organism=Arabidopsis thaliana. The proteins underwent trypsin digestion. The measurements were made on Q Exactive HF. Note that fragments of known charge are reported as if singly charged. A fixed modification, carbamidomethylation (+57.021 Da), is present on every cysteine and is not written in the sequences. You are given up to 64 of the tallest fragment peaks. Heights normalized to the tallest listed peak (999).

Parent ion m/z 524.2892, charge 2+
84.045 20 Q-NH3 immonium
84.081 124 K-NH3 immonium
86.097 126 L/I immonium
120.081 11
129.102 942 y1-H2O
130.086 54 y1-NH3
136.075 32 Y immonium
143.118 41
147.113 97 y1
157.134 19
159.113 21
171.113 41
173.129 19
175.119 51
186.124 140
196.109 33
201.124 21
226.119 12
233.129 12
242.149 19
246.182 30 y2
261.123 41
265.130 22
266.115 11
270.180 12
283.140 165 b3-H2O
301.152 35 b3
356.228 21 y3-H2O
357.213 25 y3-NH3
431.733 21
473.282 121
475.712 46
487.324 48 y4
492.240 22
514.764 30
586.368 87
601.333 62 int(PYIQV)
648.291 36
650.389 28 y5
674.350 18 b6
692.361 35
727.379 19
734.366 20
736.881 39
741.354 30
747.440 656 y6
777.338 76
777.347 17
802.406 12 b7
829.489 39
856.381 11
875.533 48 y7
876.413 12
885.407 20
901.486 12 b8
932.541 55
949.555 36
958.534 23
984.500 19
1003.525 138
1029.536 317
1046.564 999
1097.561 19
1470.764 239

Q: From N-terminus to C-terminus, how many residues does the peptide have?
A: It has 9 residues.

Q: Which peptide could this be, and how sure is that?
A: DGKPYIQVK, 0.90

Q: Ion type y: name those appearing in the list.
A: y1, y2, y4, y5, y6 and y7.

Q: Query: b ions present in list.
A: b3, b6, b7 and b8.